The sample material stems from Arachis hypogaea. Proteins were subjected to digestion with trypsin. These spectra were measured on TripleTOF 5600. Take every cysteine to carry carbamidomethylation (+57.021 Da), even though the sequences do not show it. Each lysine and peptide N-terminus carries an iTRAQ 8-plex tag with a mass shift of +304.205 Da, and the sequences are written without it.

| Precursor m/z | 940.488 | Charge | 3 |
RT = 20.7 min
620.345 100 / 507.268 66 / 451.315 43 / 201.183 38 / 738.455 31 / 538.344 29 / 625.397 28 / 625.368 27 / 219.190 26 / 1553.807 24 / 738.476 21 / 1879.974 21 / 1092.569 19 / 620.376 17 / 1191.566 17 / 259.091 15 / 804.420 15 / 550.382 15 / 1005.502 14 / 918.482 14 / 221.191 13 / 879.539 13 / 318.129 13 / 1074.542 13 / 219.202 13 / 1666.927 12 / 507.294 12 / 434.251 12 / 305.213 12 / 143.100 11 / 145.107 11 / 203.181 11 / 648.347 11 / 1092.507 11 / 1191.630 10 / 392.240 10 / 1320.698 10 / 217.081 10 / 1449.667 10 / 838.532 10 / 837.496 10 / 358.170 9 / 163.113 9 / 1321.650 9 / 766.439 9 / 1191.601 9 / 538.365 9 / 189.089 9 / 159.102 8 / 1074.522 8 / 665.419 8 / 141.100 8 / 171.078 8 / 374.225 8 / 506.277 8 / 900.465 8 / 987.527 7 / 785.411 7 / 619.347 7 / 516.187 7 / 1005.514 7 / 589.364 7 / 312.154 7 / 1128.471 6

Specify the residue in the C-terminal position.
The residue is lysine (K).

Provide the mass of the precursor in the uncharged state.
Neutral mass: 2818.442 Da; formula: (m/z − 1.00728) × 3.

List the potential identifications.
SDLPSNSSVEETDTSEVLSSK
Certainty: near certain
Lower-ranked matches: none

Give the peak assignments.
* 451.32 = y1
* 538.34 = y2
* 738.48 = y4
* 392.24 = b1
* 507.27 = b2
* 620.35 = b3
* 918.48 = b6
* 1005.51 = b7
* 1092.57 = b8
* 1191.63 = b9
* 900.47 = b6-H2O
* 1074.54 = b8-H2O
* 318.13 = internal TDT
* 305.21 = intact tag

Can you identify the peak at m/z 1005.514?
The peak at m/z 1005.514 comes from b7, that is, the first 7 residues (SDLPSNS), charge 1+.